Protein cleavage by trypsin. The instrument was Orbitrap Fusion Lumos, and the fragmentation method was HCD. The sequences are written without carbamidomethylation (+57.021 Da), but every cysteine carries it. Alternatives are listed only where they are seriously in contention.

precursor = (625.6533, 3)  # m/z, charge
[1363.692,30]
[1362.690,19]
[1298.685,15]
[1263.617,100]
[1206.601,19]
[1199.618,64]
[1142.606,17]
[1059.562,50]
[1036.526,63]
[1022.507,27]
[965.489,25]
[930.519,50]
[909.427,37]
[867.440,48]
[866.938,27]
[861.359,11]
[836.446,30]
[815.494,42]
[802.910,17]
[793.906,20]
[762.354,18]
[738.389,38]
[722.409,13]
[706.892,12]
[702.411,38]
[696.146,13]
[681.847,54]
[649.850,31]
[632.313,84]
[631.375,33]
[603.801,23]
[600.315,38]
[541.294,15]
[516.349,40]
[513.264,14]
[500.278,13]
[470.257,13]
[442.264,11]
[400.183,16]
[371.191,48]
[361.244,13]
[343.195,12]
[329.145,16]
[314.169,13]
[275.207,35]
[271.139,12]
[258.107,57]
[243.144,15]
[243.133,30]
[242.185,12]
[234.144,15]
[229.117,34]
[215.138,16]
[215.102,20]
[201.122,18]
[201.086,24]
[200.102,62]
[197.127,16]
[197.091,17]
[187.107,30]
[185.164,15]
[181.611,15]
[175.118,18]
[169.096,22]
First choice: AAGAELVGM[Oxidation]EDLADQIKK, probability 99%
Theoretical neutral mass: 1873.9455 Da
Matched intensity: 74%
Backbone bonds with an ion: 14 of 17
Ion assignments:
200.102: b3
201.086: internal-AE
201.122: internal-DL-CO
215.138: internal-EL-CO
229.117: internal-DL
242.185: internal-IK
243.133: internal-EL
243.144: a4
258.107: internal-GAE
271.139: b4
275.207: y2
314.169: internal-AEL
329.145: internal-AGAE
343.195: y6-NH3^2+
371.191: internal-GAEL
400.183: b5
513.264: b6
516.349: y4
600.315: y11-CH4SO^2+
603.801: y10^2+
631.375: y5
632.313: y11^2+
649.850: y12-CH4SO^2+
681.847: y12^2+
702.411: y6
738.389: y13^2+
793.906: y14-H2O^2+
802.910: y14^2+
815.494: y7
866.938: y16^2+
867.440: y16^2+ iso1
930.519: y8
1059.562: y9
1142.606: y10-CH4SO
1199.618: y11-CH4SO
1206.601: y10
1263.617: y11
1298.685: y12-CH4SO
1362.690: y12
1363.692: y12 iso1